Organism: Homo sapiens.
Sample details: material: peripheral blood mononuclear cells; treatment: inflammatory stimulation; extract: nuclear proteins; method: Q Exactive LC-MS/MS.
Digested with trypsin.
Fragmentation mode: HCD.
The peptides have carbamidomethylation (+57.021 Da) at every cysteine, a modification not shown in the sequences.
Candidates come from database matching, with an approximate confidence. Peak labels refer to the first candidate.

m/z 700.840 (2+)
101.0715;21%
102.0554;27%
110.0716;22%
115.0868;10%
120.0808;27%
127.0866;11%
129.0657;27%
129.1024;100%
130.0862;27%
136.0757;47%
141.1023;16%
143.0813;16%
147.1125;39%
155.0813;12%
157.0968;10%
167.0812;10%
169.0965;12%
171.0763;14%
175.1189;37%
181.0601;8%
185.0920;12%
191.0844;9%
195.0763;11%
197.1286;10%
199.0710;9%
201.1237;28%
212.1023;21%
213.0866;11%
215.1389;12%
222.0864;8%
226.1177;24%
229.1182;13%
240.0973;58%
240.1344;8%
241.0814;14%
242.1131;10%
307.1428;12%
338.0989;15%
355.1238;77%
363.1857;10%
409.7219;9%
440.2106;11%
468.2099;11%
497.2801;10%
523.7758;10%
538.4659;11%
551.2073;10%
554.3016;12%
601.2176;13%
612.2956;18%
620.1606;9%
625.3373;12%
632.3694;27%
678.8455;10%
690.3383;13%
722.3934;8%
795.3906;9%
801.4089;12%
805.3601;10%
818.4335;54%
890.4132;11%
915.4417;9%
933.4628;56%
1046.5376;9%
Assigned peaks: {"y1 +K": 147.1125, "y3 +SE": 363.1857, "y5 +LR": 632.3694, "y7 +GE": 818.4335, "y7^2": 409.7219, "y8 +D": 933.4628, "y9 +L": 1046.5376, "y9^2": 523.7758, "b2 +(-17.03)-QQ": 240.0973, "b3 +D": 355.1238, "b4 +L": 468.2099, "y1-H2O": 129.1024, "y1-NH3": 130.0862, "y7-NH3": 801.4089, "y8-H2O": 915.4417, "b2-H2O": 222.0864, "b3-NH3": 338.0989, "a2": 212.1023, "a4": 440.2106, "imm Q": 101.0715, "imm E": 102.0554}
Sequence: (-17.03)-QQDLDGELRSEK, probability 0.99
PTMs: cyclisation to pyroglutamate on the N-terminus
Elemental formula: C57H93N17O24
Monoisotopic mass: 1399.6579 Da
Matched intensity: 50%
Protein match: Cell division cycle 5-like protein (CDC5L, Q99459)
Position in protein: 244-255
Protein's organism: Homo sapiens
Neutral mass: 1399.665 Da